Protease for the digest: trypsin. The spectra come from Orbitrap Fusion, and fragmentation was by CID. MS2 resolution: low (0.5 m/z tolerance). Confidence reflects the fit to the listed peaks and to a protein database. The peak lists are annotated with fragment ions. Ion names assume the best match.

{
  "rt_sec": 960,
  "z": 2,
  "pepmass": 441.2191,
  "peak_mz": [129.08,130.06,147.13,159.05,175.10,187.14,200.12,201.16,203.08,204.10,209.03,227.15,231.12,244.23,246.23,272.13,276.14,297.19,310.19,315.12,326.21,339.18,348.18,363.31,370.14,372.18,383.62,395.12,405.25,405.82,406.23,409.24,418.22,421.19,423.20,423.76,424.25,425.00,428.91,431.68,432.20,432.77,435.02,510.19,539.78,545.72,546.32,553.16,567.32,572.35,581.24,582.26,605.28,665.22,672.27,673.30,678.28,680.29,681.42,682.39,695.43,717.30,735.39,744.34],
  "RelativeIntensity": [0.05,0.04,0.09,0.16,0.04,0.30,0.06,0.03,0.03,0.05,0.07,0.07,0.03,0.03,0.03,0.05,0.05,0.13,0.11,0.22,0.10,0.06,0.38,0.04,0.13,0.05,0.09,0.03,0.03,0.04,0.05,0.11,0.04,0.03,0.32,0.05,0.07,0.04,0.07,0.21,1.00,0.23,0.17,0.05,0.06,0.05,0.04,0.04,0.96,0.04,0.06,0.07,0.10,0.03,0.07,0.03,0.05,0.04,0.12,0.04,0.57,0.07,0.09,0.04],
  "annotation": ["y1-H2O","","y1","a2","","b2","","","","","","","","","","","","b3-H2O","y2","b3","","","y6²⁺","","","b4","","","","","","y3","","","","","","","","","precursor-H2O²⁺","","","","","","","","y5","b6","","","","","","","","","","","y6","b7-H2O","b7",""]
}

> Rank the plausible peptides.
DAQGTVYK
Chance of being right: 99%
Alternatives: n/a

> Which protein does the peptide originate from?
Protein kinase domain-containing protein (AB1Y20_019018, A0AB34JT94), residues 116 to 123.

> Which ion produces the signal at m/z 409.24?
You are looking at y3 at m/z 409.24, which corresponds to the last 3 residues (VYK), charge 1+.